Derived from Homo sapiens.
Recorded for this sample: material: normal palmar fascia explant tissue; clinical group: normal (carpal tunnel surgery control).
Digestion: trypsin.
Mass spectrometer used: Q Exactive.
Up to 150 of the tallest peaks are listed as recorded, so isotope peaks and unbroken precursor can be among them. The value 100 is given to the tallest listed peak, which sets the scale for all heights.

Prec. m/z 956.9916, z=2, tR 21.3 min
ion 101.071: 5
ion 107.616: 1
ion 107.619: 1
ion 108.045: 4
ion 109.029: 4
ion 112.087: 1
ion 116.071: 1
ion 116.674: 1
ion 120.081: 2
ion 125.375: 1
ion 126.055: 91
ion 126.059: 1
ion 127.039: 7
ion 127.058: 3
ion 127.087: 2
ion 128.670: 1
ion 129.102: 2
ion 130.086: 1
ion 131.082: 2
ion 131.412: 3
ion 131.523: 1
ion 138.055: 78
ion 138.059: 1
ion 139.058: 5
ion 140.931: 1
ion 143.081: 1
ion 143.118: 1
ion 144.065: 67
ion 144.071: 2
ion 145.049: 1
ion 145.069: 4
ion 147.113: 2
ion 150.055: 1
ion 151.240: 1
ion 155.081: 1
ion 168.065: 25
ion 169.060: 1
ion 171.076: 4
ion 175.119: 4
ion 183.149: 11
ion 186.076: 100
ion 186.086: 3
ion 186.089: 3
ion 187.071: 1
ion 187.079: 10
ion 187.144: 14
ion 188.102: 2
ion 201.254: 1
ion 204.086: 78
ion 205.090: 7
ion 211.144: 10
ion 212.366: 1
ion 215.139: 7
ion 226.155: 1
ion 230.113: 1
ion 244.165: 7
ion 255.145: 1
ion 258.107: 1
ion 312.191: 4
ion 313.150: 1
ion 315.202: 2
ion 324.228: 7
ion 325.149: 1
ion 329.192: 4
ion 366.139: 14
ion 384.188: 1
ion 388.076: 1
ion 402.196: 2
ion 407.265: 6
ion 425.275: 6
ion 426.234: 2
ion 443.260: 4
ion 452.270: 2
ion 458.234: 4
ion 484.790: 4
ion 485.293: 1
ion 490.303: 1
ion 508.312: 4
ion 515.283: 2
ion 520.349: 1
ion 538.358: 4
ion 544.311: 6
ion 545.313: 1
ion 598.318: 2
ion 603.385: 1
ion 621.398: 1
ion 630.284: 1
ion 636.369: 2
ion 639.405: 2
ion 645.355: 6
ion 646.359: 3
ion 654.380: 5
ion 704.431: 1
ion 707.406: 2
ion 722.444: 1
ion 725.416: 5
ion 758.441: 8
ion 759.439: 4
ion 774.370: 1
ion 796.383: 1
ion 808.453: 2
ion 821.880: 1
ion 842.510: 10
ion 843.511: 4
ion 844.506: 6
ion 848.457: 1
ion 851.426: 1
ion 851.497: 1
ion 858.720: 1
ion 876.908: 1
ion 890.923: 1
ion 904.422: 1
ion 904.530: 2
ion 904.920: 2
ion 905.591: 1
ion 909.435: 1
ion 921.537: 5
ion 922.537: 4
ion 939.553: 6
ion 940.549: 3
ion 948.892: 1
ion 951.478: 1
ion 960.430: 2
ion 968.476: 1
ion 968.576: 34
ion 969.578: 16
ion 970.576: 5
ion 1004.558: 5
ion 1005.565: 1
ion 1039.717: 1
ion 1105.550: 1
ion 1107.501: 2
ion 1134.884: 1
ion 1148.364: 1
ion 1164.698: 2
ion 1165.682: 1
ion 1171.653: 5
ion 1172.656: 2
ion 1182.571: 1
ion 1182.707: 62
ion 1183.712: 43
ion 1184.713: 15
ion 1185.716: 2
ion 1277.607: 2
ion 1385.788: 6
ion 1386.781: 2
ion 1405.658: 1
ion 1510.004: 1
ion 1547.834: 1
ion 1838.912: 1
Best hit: TLPILTTQAPK + O-linked sugar of composition HexNAc2Hex2 (+730.264 Da) (site open)
Certainty: strong
Identified fragments: imm Q (101.07); y(1)-H2O (129.10); HexNAc fragment (138.06); HexNAc fragment M+1 (139.06); HexNAc fragment (144.07); HexNAc fragment M+1 (145.07); y(1) (147.11); HexNAc-2H2O (168.07); int(LP-CO) (183.15); HexNAc-H2O (186.08); a(2) (187.14); HexNAc (204.09); HexNAc M+1 (205.09); int(LP) (211.14); b(2) (215.14); y(2)-H2O (226.16); int(TQ) (230.11); y(2) (244.17); b(3) (312.19); y(3) (315.20); int(LPI) (324.23); HexHexNAc (366.14); int(TTQA) (402.20); b(4)-H2O (407.27); b(4) (425.28); y(4)-NH3 (426.23); y(4) (443.26); y(9)++ (484.79); y(9)++ M+1 (485.29); b(5)-H2O (520.35); b(5) (538.36); y(5) (544.31); y(5) M+1 (545.31); b(6)-H2O (621.40); b(6) (639.41); y(6) (645.36); y(6) M+1 (646.36); int(PILTTQ) (654.38); b(7)-H2O (722.44); y(7) (758.44); y(7) M+1 (759.44); b(9)-H2O (921.54); b(9)-H2O M+1 (922.54); b(9) (939.55); b(9) M+1 (940.55); y(9) (968.58); y(9) M+1 (969.58); y(9) M+2 (970.58); Y0 (1182.71); Y0 M+1 (1183.71); Y0 M+2 (1184.71); Y0 M+3 (1185.72); Y1 (1385.79); Y1 M+1 (1386.78)